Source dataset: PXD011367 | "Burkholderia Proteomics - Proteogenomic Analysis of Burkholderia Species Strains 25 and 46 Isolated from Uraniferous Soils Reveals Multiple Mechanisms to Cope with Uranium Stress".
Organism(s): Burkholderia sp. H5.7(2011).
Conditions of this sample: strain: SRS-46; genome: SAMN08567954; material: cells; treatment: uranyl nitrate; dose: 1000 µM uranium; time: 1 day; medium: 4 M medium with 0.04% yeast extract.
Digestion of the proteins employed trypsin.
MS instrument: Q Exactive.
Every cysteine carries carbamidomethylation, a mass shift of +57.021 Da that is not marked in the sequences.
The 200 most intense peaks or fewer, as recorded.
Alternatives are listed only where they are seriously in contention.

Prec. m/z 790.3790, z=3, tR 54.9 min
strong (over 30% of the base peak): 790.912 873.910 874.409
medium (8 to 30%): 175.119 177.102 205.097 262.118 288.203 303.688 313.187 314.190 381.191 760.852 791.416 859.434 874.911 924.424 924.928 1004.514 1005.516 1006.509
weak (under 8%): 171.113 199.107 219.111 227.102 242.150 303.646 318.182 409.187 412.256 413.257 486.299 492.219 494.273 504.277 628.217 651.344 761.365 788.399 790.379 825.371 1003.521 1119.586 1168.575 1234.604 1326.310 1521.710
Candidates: {"GFGFITPEGGGDDLFAHFSEIR": 0.90, "GFGFITPDAGGDDLFAHFSEIR": 0.05}
Molecular formula: C109H153N27O33; Theoretical neutral mass: 2368.1124 Da; Precursor error: +1.2 ppm; Matched intensity: 59%; Bonds covered: 16 of 21; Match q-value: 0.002; Neutral mass: 2368.115 Da; Residues whose order the peaks leave open: G1-F2, G9-D12, S19-E20
Ion assignments for the first candidate:
ion	m/z
y16^2	873.910
y16^2+i	874.409
y17^2+i	924.928
b3	262.118
a2	177.102
y14^2	760.852
a4	381.191
y7	859.434
y8	1006.509
b2	205.097
y17^2	924.424
y16^2+2i	874.911
y2	288.203
y1	175.119
y6	788.399
y9	1119.586
b4	409.187
int(GFI)	318.182
precursor^3	790.379
y5	651.344
int(TP)	199.107
y10	1234.604
y4	504.277
y15^2	825.371
int(PE)	227.102
int(FA)	219.111
int(TP-CO)	171.113